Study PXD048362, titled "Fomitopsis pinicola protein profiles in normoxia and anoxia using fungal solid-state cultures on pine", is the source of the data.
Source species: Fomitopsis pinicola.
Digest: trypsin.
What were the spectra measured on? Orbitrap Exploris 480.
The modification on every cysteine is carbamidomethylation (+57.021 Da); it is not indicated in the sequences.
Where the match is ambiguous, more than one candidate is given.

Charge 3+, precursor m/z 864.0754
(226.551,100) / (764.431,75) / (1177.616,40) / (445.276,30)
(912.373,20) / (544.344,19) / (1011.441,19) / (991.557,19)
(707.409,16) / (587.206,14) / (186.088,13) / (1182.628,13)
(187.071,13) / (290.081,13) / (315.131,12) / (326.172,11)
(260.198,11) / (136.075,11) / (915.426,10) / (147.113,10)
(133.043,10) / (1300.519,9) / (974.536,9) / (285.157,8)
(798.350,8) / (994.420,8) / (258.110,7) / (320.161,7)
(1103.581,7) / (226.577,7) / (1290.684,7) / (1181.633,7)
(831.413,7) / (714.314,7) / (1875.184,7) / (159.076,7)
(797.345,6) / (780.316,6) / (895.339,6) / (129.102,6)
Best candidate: ANGDNDPLDVCEIGEQVGYVGQIK (prob. 99%)
Modified residues: only the fixed ones | Formula: C109H172N30O41S | Calculated mass: 2589.2017 Da | Mass error: +1.0 ppm | Matched intensity: 74% | Bond coverage: 14 of 23 | Precursor neutral mass: 2589.204 Da | Order taken from the database: A1-N2, G3-D6, P7-L8, C11-E12, G14-E15, Q16-V17, G21-Q22
Peak identities:
129.102 y1-18
133.043 immonium C(cam)
136.075 immonium Y
147.113 y1
159.076 GE-28 internal
186.088 b2
187.071 GE internal
258.110 EQ internal
260.198 y2
285.157 QVG internal
290.081 CE internal
315.131 GEQ internal
320.161 VGY internal
326.172 DPL internal
445.276 y4
544.344 y5
587.206 b6
707.409 y6
714.314 PLDVCE internal
764.431 y7
780.316 b8-17
797.345 b8
831.413 y15-17^2+
895.339 b9-17
912.373 b9
974.536 y9-17
991.557 y9
994.420 b10-17
1011.441 b10
1103.581 y10-17
1177.616 y11
1300.519 b12